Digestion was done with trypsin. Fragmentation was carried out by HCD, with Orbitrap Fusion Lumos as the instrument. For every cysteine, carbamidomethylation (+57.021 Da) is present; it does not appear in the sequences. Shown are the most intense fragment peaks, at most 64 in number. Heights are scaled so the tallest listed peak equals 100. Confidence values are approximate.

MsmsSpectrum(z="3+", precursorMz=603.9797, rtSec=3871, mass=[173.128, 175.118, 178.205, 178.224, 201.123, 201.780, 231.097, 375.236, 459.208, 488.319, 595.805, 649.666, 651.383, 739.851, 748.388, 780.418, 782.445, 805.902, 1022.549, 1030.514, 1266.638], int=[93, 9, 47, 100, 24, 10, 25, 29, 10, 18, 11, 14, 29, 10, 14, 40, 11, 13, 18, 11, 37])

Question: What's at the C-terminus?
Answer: Arginine, symbol R.

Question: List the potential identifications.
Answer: TVTEIDEK[GG]EYISLR (prob. 99%)

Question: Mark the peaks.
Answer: y1 (175.118), y3 (375.236), y4 (488.319), y5 (651.383), y6 (780.418), y7 (1022.549), y9 (1266.638), b2 (201.123), b8 (1030.514), a2 (173.128), internal TE (231.097), internal TEID (459.208)

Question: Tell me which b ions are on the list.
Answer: b2 and b8.

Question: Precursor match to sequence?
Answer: A theoretical m/z of 603.9791 puts the error at +0.9 ppm.